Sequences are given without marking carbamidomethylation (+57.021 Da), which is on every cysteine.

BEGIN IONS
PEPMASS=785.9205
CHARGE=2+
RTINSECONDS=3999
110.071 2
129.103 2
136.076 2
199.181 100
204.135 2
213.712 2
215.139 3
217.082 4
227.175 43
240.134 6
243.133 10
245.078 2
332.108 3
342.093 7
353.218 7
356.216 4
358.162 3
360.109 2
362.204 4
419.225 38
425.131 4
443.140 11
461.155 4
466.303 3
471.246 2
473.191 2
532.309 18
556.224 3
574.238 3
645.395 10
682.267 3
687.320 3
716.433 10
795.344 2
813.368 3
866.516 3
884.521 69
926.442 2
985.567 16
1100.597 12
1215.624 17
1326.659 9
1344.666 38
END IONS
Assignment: IIEDDTPAALIGGTGK [99%]
Precursor error: +0.9 ppm | Share of listed intensity explained: 91% | Measured neutral mass: 1569.826 Da | Residues whose order the peaks leave open: P7-A8, G13-T14, G15-K16
Peak annotations: 204.135 -> y2; 362.204 -> y4; 419.225 -> y5; 532.309 -> y6; 645.395 -> y7; 716.433 -> y8; 884.521 -> y10; 985.567 -> y11; 1100.597 -> y12; 1215.624 -> y13; 1344.666 -> y14; 227.175 -> b2; 356.216 -> b3; 471.246 -> b4; 687.320 -> b6; 926.442 -> b9; 129.103 -> y1-H2O; 866.516 -> y10-H2O; 1326.659 -> y14-H2O; 199.181 -> a2; 215.139 -> int IE-CO; 217.082 -> int DT; 240.134 -> int PAA; 243.133 -> int IE; 245.078 -> int ED; 332.108 -> int DDT; 353.218 -> int PAAL; 358.162 -> int IED; 461.155 -> int EDDT; 466.303 -> int PAALI; 473.191 -> int IEDD

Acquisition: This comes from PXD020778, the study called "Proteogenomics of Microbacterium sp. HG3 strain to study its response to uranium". Source organism: Microbacterium sp. Recorded for this sample: strain: HG3. Digest: trypsin. MS used: Q Exactive HF.